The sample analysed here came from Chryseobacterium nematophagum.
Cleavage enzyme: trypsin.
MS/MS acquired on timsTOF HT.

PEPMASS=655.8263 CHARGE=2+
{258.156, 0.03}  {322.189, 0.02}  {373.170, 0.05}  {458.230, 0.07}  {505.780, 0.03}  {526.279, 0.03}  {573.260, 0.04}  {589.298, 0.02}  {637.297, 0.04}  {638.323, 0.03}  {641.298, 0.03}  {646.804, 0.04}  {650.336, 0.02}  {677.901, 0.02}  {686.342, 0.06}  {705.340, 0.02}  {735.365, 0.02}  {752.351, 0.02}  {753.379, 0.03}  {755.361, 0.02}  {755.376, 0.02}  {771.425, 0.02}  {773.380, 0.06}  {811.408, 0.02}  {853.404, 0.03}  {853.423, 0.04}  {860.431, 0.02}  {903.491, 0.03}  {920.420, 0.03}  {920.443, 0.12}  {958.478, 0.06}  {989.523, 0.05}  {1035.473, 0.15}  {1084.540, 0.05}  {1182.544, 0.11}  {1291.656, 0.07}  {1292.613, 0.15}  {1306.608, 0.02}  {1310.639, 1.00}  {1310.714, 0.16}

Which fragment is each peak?
y_4 (458.23), y_5 +D (573.26), y_6 +I (686.34), y_7 +S (773.38), y_8 +F (920.44), y_9 +D (1035.47), y_10 +F (1182.54), b_7 (853.40), y_7-H2O (755.36), b_2-H2O (258.16), parent (1310.64)

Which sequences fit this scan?
1. KFDFSIDEGPR, probability 0.99

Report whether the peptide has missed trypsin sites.
The count is 1, after K1.

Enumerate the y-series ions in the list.
y4, y5, y6, y7, y8, y9 and y10.